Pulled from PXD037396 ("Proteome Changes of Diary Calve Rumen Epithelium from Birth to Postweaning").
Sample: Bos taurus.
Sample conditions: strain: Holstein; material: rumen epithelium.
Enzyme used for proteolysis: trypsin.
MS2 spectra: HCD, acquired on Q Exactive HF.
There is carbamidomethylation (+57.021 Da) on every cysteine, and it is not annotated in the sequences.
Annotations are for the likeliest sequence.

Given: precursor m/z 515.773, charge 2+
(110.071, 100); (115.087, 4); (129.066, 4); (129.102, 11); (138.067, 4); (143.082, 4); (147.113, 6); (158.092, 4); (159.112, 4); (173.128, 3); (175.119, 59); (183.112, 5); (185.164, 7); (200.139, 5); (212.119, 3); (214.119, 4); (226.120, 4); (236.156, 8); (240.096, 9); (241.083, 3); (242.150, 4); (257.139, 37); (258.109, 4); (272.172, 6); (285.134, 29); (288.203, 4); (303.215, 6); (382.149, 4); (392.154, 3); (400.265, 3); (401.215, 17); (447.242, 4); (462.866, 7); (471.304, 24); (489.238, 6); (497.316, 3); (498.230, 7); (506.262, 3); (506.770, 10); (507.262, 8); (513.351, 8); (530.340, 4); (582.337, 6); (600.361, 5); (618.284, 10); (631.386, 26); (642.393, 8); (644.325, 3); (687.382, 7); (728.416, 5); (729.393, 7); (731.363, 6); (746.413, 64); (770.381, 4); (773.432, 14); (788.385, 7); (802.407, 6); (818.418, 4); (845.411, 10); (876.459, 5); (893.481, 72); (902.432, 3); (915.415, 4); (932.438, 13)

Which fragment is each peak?
110.071 Imm-H
158.092 y1-NH3
175.119 y1
257.139 a2
285.134 b2
303.215 y2
382.149 b3-H2O
447.242 y7++
506.770 parent-H2O++
507.262 parent-NH3++
530.340 y4
631.386 y5
729.393 y6-NH3
746.413 y6
876.459 y7-NH3
893.481 y7

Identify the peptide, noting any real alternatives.
HFDTLNKR (prob. 99%)

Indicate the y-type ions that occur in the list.
y1, y2, y4, y5, y6 and y7.